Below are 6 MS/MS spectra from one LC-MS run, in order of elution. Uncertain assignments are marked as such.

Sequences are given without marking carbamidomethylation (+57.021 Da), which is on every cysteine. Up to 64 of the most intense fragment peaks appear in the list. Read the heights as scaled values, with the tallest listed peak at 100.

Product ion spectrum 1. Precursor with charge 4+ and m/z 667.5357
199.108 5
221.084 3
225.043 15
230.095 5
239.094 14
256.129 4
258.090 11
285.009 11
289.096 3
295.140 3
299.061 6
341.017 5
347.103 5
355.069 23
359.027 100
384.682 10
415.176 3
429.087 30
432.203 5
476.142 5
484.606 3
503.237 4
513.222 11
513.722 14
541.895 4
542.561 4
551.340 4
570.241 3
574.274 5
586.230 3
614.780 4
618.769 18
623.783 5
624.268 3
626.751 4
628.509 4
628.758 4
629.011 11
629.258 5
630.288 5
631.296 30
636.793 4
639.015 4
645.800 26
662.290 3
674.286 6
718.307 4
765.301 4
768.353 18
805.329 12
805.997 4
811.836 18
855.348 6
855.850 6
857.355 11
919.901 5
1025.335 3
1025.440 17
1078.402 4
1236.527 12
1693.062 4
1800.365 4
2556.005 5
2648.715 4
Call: VGPTCADEKSPCQ(deam)PNPCHGAAPCR (prob. 99%)
Modified residues: deamidation on Q13 | Calculated monoisotopic mass: 2666.1094 Da | Protein match: Agrin (AGRN, O00468) | Location: 1581-1604
Peak assignments: 256.13 is int(GPT), 347.10 is int(CAD), 384.68 is y7^2, 415.18 is y3-NH3, 432.20 is y3, 476.14 is int(CADE), 503.24 is y4, 513.22 is y9^2, 570.24 is y10^2, 574.27 is y5, 618.77 is y11^2, 628.51 is y22^4, 628.76 is y22^4+i, 629.01 is y22^4+2i, 629.26 is y22^4+3i, 631.30 is y6, 718.31 is y19^3, 768.35 is y7, 805.33 is y21^3, 811.84 is y14^2, 855.35 is y15^2, 855.85 is y15^2+i, 1025.44 is y9, 1236.53 is y11

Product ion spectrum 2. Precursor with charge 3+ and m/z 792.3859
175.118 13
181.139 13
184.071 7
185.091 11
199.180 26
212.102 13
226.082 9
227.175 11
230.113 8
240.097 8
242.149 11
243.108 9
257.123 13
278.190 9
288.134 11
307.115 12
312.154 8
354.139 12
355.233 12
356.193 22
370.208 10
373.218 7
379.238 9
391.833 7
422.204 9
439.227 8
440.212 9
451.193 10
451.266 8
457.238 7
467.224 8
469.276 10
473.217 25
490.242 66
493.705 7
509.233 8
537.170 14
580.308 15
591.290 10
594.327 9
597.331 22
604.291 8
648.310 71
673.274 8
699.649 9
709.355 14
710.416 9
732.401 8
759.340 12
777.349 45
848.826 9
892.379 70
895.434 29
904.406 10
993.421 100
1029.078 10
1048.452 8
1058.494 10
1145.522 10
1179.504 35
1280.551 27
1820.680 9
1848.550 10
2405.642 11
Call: LLQNQIQQQTWTDEGTPSMR via the M+1 peak (prob. 90%)
Modified residues: none | Calculated monoisotopic mass: 2373.1383 Da | Protein match: Leucyl-cystinyl aminopeptidase (LNPEP, Q9UIQ6) | Location: 798-817
Peak assignments: 175.12 is y1, 185.09 is int(PS), 199.18 is a2, 212.10 is int(QT-H2O), 227.18 is b2, 230.11 is int(QT), 242.15 is int(LQ), 243.11 is int(QN), 257.12 is int(QQ), 288.13 is int(TW), 355.23 is b3, 356.19 is int(LQN), 370.21 is int(QIQ), 451.27 is b4-H2O, 469.28 is b4, 473.22 is y4-NH3, 490.24 is y4, 580.31 is b5-NH3, 591.29 is y5, 597.33 is b5, 648.31 is y6, 710.42 is b6, 759.34 is y7-H2O, 777.35 is y7, 892.38 is y8, 993.42 is y9, 1179.50 is y10, 1280.55 is y11

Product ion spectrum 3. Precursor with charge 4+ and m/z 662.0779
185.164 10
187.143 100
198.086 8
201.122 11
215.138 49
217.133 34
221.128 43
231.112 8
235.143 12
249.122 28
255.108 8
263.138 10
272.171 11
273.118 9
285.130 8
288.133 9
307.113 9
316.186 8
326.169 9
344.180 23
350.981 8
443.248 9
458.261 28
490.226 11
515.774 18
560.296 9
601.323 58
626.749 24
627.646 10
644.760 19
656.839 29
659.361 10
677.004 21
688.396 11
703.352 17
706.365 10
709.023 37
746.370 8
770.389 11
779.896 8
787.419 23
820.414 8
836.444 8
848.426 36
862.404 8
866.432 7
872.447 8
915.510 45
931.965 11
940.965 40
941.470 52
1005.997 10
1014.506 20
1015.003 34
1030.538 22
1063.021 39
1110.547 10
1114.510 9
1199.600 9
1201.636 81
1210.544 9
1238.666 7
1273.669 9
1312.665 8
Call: FTGSQPFGQGVEHATAN(deam)KQVCKPR (prob. 99%)
Modified residues: deamidation on N17 | Calculated monoisotopic mass: 2644.2816 Da | Protein match: Thrombospondin-1 (THBS1, P07996) | Location: 624-647
Peak assignments: 221.13 is a2, 231.11 is b2-H2O, 249.12 is b2, 255.11 is int(GSQ-H2O), 272.17 is y2, 273.12 is int(GSQ), 288.13 is b3-H2O, 344.18 is y8^3, 458.26 is y7^2, 515.77 is y8^2, 560.30 is y4, 627.65 is y17^3, 659.36 is y5, 709.02 is y19^3, 770.39 is y13^2, 787.42 is y6, 848.43 is y15^2, 915.51 is y7, 931.97 is y17-H2O^2, 940.97 is y17^2, 941.47 is y17^2+i, 1006.00 is y18-NH3^2, 1014.51 is y18^2, 1015.00 is y18^2+i, 1030.54 is y8, 1063.02 is y19^2, 1114.51 is b21-H2O^2, 1273.67 is y11

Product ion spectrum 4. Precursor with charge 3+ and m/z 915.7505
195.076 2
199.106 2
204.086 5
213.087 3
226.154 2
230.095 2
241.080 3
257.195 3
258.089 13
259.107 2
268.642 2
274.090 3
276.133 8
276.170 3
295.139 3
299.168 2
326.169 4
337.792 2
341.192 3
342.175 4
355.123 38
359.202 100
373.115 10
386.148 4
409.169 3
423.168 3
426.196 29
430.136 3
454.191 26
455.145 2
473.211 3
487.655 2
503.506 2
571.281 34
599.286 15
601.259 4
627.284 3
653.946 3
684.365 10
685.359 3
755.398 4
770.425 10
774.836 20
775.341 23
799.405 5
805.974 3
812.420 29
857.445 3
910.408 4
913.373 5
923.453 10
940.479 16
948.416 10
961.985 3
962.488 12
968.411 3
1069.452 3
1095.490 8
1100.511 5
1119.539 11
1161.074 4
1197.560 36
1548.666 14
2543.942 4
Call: (pyro)-QENVFKKFDGPCDPCQGALPDPSR (prob. 99%)
Modified residues: cyclisation to pyroglutamate on the N-terminus | Calculated monoisotopic mass: 2744.2323 Da | Protein match: Agrin (AGRN, O00468) | Location: 306-329
Peak assignments: 213.09 is a2, 230.10 is int(PC-CO), 241.08 is b2, 257.20 is int(KK), 258.09 is int(PC), 276.17 is int(FK), 326.17 is int(LPD), 341.19 is y3-H2O, 342.18 is y3-NH3, 355.12 is b3, 359.20 is y3, 373.12 is int(PCD), 386.15 is int(PCQ), 426.20 is a4, 430.14 is int(DGPC), 454.19 is b4, 571.28 is y5, 599.29 is y11^2, 601.26 is b5, 627.28 is int(PCQGAL), 684.37 is y6, 755.40 is y7, 774.84 is b13^2, 775.34 is b13^2+i, 812.42 is y8, 857.45 is b7, 923.45 is y9-NH3, 940.48 is y9, 1100.51 is y10, 1119.54 is b9, 1197.56 is y11, 1548.67 is b13

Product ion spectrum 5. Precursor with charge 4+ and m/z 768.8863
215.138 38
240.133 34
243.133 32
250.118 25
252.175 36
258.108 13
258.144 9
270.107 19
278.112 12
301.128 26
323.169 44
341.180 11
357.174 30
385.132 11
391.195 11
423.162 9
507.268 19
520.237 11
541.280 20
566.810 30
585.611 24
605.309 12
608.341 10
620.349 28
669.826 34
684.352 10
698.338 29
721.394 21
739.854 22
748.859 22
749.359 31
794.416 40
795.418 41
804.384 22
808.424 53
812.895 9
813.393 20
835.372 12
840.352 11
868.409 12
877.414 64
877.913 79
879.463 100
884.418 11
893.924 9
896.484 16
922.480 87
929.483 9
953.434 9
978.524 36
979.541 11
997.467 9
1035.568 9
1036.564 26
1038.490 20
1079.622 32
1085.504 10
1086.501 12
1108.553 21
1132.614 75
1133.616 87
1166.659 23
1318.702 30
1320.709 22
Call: HYNIRPTAGAQEGTQEPAATVASTLQFGR via the M+1 peak (prob. 80%); alternatively HYNIRPTAGAQEGTQ(deam)EPAATVASTLQFGR (prob. 10%)
Protein match: Epididymis-specific alpha-mannosidase (MAN2B2, Q9Y2E5) | Location: 539-567
Peak assignments, assuming the first: 215.14 is int(TL), 240.13 is int(PAA), 250.12 is int(YN-CO), 258.11 is int(QE), 258.14 is int(VAS), 278.11 is int(YN), 301.13 is b2, 341.18 is int(PAAT), 391.20 is int(YNI), 507.27 is y4, 541.28 is b10^2, 566.81 is y11-H2O^2, 605.31 is b11^2, 620.35 is y5, 669.83 is b12^2, 684.35 is b5, 698.34 is b13^2, 721.39 is y6, 739.85 is b14-H2O^2, 748.86 is b14^2, 749.36 is b14^2+i, 804.38 is b15-NH3^2, 808.42 is y7, 812.90 is b15^2, 813.39 is b15^2+i, 868.41 is b16-H2O^2, 877.41 is b16^2, 877.91 is b16^2+i, 879.46 is y8, 978.52 is y9, 1038.49 is b20-H2O^2, 1132.61 is y11-H2O, 1133.62 is y11-H2O+i, 1318.70 is y13

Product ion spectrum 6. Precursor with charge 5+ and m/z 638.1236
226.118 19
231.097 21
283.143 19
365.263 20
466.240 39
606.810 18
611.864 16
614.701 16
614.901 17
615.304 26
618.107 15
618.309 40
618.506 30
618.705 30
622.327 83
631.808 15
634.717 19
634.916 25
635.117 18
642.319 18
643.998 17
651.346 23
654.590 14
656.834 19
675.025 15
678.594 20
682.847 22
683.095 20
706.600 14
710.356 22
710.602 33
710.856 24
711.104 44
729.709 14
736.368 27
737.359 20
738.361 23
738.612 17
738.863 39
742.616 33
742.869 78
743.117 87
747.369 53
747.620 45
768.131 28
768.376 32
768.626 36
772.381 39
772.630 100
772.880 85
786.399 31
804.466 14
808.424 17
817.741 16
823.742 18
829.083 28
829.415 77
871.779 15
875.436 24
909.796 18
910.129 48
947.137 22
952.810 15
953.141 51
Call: VTEENKELANELRRPPLCYHNGVQYR via the M+1 peak (prob. 75%); alternatively VTEENKELANELRRPPLCYHN(deam)GVQYR (prob. 10%)
Protein match: Thrombospondin-1 (THBS1, P07996) | Location: 301-326
Peak assignments, assuming the first: 466.24 is y3, 618.11 is y25^5, 618.31 is y25^5+i, 618.51 is y25^5+2i, 618.71 is y25^5+3i, 622.33 is y5, 736.37 is y6, 829.08 is y20^3, 829.42 is y20^3+i, 871.78 is y21^3, 909.80 is y22^3, 910.13 is y22^3+i, 952.81 is y23^3, 953.14 is y23^3+i

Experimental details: The analysed material came from Homo sapiens. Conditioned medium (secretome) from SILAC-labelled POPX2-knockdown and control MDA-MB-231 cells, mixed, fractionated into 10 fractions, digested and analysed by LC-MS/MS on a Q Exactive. Conditions of this sample: strain: MDA-MB-231; material: conditioned medium (secretome); method: SILAC, Q Exactive. Digestion protease: trypsin. Fragmentation = HCD.